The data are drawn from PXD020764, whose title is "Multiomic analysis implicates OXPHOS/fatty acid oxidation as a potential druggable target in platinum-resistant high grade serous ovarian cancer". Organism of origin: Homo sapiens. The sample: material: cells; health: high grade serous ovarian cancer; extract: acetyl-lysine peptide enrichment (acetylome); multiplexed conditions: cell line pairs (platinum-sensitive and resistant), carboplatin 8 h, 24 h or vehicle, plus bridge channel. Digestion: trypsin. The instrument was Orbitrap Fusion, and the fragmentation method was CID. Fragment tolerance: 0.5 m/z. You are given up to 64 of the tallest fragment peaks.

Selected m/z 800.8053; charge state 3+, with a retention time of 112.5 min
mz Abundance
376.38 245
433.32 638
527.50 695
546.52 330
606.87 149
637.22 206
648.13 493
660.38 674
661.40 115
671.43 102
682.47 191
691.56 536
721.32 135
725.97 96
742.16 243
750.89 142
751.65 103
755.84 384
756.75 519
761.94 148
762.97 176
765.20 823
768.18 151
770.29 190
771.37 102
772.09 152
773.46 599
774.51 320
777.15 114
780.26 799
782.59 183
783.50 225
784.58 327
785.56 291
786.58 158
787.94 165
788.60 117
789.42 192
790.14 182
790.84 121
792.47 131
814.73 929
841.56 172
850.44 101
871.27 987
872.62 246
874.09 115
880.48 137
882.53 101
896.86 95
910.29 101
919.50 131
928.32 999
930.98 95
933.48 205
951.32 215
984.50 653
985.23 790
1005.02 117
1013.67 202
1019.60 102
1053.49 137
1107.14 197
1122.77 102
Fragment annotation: 376.38 y(1), 433.32 y(2), 546.52 y(3), 660.38 y(4), 773.46 y(5), 872.62 y(6), 1019.60 y(7), 780.26 y(12) 2+, 671.43 b(4), 841.56 b(6), 1053.49 b(8), 527.50 b(8) 2+, 648.13 b(10) 2+, 765.20 b(12) 2+, 814.73 b(13) 2+, 871.27 b(14) 2+, 928.32 b(15) 2+, 984.50 b(16) 2+, 691.56 b(11) 2+ or y(17) 3+, 661.40 y(4) M+1, 774.51 y(5) M+1
Peptide call: (tmt)-VRGEVAPDAK(ac)SFVLNLGK(tmt) - 99%
Chemical formula: C103[13C]8H184N26[15N]2O30 | Precursor error: -0.1 ppm | Bonds covered: 11 of 17 | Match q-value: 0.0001